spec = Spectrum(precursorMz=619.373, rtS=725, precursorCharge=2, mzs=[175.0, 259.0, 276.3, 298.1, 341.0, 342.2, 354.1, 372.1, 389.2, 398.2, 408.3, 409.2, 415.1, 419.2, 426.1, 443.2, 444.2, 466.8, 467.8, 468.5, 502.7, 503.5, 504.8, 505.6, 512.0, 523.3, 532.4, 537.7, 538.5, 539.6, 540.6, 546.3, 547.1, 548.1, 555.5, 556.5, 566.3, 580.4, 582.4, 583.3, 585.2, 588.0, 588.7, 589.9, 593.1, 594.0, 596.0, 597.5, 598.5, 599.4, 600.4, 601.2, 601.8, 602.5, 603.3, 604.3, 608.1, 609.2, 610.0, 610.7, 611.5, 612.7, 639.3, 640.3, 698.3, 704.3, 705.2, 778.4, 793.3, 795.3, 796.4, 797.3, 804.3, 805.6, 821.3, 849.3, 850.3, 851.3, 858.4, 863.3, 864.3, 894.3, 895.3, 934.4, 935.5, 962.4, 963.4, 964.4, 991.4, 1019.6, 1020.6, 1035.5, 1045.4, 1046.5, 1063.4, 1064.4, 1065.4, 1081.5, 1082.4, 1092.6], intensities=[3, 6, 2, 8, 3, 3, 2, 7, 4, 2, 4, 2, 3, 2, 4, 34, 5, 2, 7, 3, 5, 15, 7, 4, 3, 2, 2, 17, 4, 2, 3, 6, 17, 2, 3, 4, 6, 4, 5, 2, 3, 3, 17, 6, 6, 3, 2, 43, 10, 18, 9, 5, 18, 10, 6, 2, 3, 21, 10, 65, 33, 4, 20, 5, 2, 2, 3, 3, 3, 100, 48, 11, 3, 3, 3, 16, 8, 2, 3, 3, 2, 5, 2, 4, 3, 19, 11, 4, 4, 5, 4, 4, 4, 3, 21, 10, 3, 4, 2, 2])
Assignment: GATGRPVPLLTR
Assignment confidence: secure, 99%
Runners-up: none close
Backbone bonds with an ion: 6 of 11
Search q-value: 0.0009
Source protein: Probable cytosol aminopeptidase (pepA, B2UAK8)
Residues: 485-496
Measured neutral mass: 1236.731 Da
Labelled peaks: 175.0 -> y1; 372.1 -> y3-NH3; 415.1 -> a5; 426.1 -> b5-NH3; 443.2 -> b5; 444.2 -> b5 isotope; 599.4 -> y5; 600.4 -> y5 isotope; 610.7 -> parent-H2O++; 639.3 -> b7; 640.3 -> b7 isotope; 698.3 -> y6; 795.3 -> y7; 796.4 -> y7 isotope; 849.3 -> b9; 850.3 -> b9 isotope; 962.4 -> b10; 963.4 -> b10 isotope; 1045.4 -> b11-H2O; 1063.4 -> b11; 1064.4 -> b11 isotope

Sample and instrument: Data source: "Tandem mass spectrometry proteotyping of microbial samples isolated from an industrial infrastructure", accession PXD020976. Proteolytic enzyme: trypsin. The spectra were recorded on LTQ Orbitrap. Fragment m/z values are accurate only to about 0.5.